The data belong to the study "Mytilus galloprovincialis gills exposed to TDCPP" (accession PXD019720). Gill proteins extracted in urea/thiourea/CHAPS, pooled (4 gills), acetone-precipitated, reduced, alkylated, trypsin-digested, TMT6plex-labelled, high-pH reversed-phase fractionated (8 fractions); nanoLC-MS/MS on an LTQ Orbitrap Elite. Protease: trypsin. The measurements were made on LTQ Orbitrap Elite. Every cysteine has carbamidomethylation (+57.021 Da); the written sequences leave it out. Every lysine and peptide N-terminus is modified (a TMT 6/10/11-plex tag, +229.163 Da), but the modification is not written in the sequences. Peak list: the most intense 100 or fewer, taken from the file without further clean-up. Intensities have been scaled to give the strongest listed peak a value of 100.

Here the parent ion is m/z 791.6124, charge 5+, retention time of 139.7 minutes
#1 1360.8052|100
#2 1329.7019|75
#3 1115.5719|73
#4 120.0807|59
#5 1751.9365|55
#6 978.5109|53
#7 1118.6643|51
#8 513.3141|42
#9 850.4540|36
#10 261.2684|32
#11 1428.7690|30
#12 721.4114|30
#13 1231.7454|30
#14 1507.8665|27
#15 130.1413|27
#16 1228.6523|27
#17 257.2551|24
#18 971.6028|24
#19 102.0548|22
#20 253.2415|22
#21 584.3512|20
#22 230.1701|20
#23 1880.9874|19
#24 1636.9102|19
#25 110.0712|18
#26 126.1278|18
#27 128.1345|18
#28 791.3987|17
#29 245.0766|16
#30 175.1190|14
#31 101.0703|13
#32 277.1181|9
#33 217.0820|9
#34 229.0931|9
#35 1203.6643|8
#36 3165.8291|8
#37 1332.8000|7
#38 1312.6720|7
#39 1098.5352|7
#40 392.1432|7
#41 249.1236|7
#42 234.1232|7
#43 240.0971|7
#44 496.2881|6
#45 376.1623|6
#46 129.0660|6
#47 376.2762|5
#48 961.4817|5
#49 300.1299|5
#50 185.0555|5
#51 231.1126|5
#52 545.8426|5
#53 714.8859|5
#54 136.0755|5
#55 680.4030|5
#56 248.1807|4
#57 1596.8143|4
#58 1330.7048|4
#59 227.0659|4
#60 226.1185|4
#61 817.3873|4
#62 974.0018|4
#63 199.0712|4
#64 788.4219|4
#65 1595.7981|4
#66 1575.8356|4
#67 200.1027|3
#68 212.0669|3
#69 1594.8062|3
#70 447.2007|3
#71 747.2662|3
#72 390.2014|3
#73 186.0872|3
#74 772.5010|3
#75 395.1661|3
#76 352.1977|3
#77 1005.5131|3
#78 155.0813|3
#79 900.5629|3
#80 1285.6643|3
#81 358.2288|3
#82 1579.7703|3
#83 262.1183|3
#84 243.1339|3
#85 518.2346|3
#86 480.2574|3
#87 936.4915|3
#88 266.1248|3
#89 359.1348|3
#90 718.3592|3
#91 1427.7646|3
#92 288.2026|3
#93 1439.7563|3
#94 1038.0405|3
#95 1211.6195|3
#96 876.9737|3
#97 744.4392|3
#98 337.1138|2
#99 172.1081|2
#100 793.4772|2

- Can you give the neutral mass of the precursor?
  That works out to 3953.026 Da: (m/z − 1.00728) × 5.

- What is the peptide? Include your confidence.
  QKGQAFLEFEDEQAANNFVTLHQEHAPQIR (near certain)

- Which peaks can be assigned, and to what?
  175.1190 y1, 288.2026 y2, 513.3141 y4, 584.3512 y5, 721.4114 y6, 850.4540 y7, 978.5109 y8, 1115.5719 y9, 1228.6523 y10, 1329.7019 y11, 1428.7690 y12, 714.8859 y12++, 1575.8356 y13, 788.4219 y13++, 358.2288 b1, 772.5010 b3, 900.5629 b4, 971.6028 b5, 1118.6643 b6, 1231.7454 b7, 1360.8052 b8, 1507.8665 b9, 1636.9102 b10, 1751.9365 b11, 1880.9874 b12, 496.2881 y4-NH3, 961.4817 y8-NH3, 1098.5352 y9-NH3, 1211.6195 y10-NH3, 1312.6720 y11-NH3, 1332.8000 a8, 172.1081 internal QA-CO, 186.0872 internal GQ, 200.1027 internal QA, 217.0820 internal ED-CO, 226.1185 internal PQ, 227.0659 internal ED-H2O, 229.0931 internal NN, 234.1232 internal NF-CO, 243.1339 internal LE, 245.0766 internal ED, 249.1236 internal EF-CO, 262.1183 internal NF, 266.1248 internal HQ, 277.1181 internal EF, 300.1299 internal ANN, 352.1977 internal TLH, 376.1623 internal NNF, 390.2014 internal FLE, 392.1432 internal FED, 395.1661 internal HQE, 447.2007 internal ANNF, 480.2574 internal TLHQ, 101.0703 immonium Q, 102.0548 immonium E, 110.0712 immonium H, 120.0807 immonium F, 230.1701 intact tag, 126.1278 reporter ion, 128.1345 reporter ion, 130.1413 reporter ion, 1330.7048 y11 M+1

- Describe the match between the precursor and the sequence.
  We calculate m/z 791.6118, so the error is +0.8 ppm.

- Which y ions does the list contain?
  y1, y2, y4, y5, y6, y7, y8, y9, y10, y11, y12 and y13.

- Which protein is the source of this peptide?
  Polypyrimidine tract-binding protein 1 (MGAL_10B090586, A0A8B6BKT4), residues 114 to 143.

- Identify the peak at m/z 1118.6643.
  m/z 1118.6643 is b6: the first 6 residues (QKGQAF), charge 1+.